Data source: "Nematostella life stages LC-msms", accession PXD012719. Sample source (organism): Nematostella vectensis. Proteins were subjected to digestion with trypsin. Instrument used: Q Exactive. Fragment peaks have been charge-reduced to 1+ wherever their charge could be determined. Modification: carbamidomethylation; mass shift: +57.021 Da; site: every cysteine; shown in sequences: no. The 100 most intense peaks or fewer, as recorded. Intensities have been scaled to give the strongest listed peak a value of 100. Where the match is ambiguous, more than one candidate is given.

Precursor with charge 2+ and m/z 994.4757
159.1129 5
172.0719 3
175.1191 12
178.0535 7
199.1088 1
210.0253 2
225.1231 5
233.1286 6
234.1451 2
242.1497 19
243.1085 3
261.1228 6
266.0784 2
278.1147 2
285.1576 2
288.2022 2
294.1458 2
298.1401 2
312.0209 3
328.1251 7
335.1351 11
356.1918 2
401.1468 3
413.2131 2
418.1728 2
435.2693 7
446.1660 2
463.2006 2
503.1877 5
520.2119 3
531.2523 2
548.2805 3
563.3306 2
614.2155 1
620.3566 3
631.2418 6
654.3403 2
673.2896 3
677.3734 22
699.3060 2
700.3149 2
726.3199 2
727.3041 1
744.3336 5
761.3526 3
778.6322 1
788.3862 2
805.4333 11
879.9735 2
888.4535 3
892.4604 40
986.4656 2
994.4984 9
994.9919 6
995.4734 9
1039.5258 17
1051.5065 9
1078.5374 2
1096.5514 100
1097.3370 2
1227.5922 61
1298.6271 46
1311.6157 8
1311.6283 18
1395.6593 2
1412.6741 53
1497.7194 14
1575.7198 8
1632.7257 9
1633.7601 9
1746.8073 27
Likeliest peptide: LQNGYNAMGFSQGGQFLR
P(correct): 0.99
Alternative assignments: none in contention
Modifications: none | Calculated monoisotopic mass: 1986.9370 Da | Share of listed intensity explained: 72% | Protein's organism: Nematostella vectensis | Measured neutral mass: 1986.937 Da
Peaks accounted for:
175.1191: y1+
288.2022: y2+
435.2693: y3+
563.3306: y4+
620.3566: y5+
677.3734: y6+
805.4333: y7+
892.4604: y8+
1039.5258: y9+
1096.5514: y10+
1227.5922: y11+
1298.6271: y12+
1412.6741: y13+
1575.7198: y14+
1746.8073: y16+
242.1497: b2+
356.1918: b3+
413.2131: b4+
761.3526: b7+
1078.5374: y10-H2O+
1395.6593: y13-NH3+
225.1231: b2-NH3+
673.2896: b6-NH3+
744.3336: b7-NH3+
172.0719: int(NG)
243.1085: int(QN)
278.1147: int(YN)
335.1351: int(NGY)